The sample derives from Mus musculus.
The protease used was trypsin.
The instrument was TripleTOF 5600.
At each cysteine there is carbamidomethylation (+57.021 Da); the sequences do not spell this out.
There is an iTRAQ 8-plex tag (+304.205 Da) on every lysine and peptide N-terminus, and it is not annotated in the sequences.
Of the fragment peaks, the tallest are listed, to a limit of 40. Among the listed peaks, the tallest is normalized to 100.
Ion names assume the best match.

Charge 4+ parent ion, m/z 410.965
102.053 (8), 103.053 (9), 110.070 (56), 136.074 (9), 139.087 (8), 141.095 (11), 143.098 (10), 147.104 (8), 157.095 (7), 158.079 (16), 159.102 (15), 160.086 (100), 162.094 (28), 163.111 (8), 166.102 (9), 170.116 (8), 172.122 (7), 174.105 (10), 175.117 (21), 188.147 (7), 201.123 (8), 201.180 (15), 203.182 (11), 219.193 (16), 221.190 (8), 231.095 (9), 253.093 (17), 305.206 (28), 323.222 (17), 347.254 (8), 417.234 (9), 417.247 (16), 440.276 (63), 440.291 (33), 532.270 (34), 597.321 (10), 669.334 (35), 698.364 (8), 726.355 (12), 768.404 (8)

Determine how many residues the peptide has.
Residue count: 10.

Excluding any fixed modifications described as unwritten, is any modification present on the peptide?
No modification to report.

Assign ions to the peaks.
175.117 [y1], 417.247 [y3], 532.270 [y4], 669.334 [y5], 768.404 [y6], 110.070 [imm H], 136.074 [imm Y]

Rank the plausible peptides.
FYEEVHDLER (high)

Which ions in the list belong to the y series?
y1, y3, y4, y5 and y6.

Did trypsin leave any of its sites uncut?
Missed sites: 0.